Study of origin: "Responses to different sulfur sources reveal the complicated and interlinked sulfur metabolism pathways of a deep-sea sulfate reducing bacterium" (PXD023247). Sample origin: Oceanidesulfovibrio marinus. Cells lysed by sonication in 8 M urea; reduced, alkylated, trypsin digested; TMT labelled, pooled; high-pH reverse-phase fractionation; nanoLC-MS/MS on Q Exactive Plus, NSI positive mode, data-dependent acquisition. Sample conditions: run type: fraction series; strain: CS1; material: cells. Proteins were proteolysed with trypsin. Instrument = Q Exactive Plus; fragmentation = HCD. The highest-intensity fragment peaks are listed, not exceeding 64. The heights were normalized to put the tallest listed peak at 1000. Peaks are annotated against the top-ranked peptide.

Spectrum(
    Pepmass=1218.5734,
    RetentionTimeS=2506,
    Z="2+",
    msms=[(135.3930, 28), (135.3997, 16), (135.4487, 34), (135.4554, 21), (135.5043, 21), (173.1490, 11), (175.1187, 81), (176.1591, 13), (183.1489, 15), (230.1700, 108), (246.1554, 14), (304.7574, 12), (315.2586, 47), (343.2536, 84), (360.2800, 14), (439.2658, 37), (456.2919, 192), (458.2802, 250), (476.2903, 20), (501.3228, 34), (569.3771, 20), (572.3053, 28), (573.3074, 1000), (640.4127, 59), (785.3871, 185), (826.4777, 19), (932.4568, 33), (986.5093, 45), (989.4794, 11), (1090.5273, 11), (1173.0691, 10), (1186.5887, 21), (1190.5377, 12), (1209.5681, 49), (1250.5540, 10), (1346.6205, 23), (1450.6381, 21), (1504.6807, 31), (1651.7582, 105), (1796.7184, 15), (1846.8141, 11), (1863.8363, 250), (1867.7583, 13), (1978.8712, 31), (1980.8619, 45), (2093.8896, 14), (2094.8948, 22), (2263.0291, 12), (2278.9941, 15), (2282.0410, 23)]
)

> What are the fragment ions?
ion	m/z
y(1)	175.1187
y(2)	246.1554
y(4)	456.2919
y(5)	569.3771
y(6)	640.4127
y(8)	826.4777
y(9)	986.5093
y(11)	1186.5887
y(12)	1346.6205
y(14)	1504.6807
y(15)	1651.7582
y(17)	1863.8363
y(18)	1978.8712
y(19)	2093.8896
b(1)	343.2536
b(2)	458.2802
b(3)	573.3074
b(5)	785.3871
b(6)	932.4568
b(7)	989.4794
b(8)	1090.5273
b(9)	1250.5540
b(11)	1450.6381
b(14)	1796.7184
b(15)	1867.7583
b(16)	1980.8619
y(4)-NH3	439.2658
y(17)-NH3	1846.8141
a(1)	315.2586
prec-H2O 2+	1209.5681
tag ion	230.1700
y(19) 13C	2094.8948

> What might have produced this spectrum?
1. [TMT6plex]-IDDPDFGTC[Carbamidomethyl]AEC[Carbamidomethyl]GEAIPIAR	very strong